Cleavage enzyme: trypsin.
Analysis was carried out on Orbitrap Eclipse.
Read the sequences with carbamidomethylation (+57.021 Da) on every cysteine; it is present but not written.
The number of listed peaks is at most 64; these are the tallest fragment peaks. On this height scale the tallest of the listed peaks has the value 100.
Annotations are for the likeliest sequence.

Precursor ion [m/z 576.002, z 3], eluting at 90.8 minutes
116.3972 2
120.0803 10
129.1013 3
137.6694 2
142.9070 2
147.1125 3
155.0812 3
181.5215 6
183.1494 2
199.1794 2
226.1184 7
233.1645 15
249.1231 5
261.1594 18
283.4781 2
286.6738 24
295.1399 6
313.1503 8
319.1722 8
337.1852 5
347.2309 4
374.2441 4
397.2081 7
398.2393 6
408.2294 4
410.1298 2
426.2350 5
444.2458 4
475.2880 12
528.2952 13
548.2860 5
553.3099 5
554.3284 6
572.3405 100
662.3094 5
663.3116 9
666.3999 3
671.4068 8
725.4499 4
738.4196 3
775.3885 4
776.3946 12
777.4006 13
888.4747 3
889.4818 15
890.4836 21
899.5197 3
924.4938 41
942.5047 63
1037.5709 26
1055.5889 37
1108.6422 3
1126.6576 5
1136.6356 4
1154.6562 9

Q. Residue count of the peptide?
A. Number of residues: 16.

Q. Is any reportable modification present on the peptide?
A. None to report.

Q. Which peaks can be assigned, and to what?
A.
ion	m/z
y1	147.1125
y3	347.2309
y5	475.2880
y6	572.3405
y6 2+	286.6738
y7	671.4068
y9	899.5197
y14 2+	725.4499
b8	942.5047
b9	1055.5889
b9 2+	528.2952
b10	1154.6562
y1-H2O	129.1013
y6-H2O	554.3284
b8-H2O	924.4938
b9-H2O	1037.5709
a2	249.1231
a10	1126.6576
int. PG	155.0812
int. PGA	226.1184
int. PGAS	313.1503
int. PLAD	397.2081
int. PGASL	426.2350
imm(F)	120.0803

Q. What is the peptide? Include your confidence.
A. EFLRPLADLVPGASLK
Confidence: 0.99
Apparently also in the isolation window: LFLLDLDGSR, 2+, precursor 574.82. Ions: b2 261.1594, y3 319.1722, b3 374.2441, y6 662.3094, y8 888.4747